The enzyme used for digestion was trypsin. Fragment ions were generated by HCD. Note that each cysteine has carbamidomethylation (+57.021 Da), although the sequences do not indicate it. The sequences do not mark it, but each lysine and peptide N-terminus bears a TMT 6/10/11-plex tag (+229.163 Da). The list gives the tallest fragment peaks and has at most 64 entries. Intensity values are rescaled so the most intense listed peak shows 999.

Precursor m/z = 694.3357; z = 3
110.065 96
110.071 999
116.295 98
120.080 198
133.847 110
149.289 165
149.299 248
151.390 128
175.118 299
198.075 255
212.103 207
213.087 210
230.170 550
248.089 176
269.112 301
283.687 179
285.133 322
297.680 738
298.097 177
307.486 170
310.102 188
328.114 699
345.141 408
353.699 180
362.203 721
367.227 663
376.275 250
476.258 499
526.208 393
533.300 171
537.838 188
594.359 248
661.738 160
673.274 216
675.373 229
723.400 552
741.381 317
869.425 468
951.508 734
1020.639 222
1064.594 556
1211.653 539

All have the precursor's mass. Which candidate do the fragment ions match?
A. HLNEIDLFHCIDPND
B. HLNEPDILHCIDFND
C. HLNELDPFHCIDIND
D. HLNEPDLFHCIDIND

Answer: A

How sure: 0.99
What each peak is: imm H 110.07, imm F 120.08, internal PN 212.10, internal DP 213.09, cleaved tag 230.17, y2 248.09, internal FH 285.13, b3^2+ 297.68, internal HC 298.10, y3-NH3 328.11, y3 345.14, b4^2+ 362.20, b1 367.23, b6^2+ 476.26, internal HCID 526.21, b3 594.36, b4 723.40, b6 951.51, b7 1064.59, b8 1211.65